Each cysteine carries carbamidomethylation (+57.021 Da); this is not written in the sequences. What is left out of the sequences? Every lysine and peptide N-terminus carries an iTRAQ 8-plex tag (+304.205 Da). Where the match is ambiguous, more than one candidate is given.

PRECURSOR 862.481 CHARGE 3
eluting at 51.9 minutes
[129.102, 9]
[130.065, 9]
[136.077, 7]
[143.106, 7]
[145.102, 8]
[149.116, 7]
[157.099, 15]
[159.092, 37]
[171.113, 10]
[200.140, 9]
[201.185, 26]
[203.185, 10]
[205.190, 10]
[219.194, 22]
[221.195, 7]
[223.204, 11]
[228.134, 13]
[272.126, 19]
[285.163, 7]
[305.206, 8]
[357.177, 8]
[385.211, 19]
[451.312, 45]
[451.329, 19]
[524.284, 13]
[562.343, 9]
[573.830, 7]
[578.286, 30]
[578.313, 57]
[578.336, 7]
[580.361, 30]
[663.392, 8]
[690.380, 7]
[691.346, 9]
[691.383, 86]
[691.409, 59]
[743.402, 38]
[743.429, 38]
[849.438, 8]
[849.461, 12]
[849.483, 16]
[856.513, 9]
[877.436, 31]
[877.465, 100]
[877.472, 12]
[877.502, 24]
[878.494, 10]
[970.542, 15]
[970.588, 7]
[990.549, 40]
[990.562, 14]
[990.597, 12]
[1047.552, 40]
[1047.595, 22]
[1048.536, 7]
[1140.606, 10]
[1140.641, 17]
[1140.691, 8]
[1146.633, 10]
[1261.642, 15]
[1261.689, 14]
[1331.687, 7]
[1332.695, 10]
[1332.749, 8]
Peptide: GTDLWLGVDALGLNIYEK [0.99]
Formula: C105[13C]14H189N27[15N]2O34 | Monoisotopic mass: 2584.4362 Da | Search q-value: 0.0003 | Protein match: FERM domain-containing protein (EZR, A0ABI7YAY9) | Protein's organism: Felis catus | Precursor neutral mass: 2584.421 Da
Annotation: b4 691.383; b3 578.313; y1 451.312; y3 743.429; Imm-W 159.092; y2 580.361; b7 1047.595; int. GVD 272.126; int. LGVD 385.211; y7 1140.641; y5 970.542; b6 990.562; b9 1261.689; b5 877.472; b10 1332.695; b8 1146.633; y4 856.513; y2-H2O 562.343; int. DALG 357.177; Imm-Y 136.077

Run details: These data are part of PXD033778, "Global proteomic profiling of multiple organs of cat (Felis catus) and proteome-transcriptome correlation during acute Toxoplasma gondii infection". The sample was prepared from Felis catus. Sample details: time: 7 days post-infection. The proteins were cleaved with trypsin. Note that the instrument was TripleTOF 5600.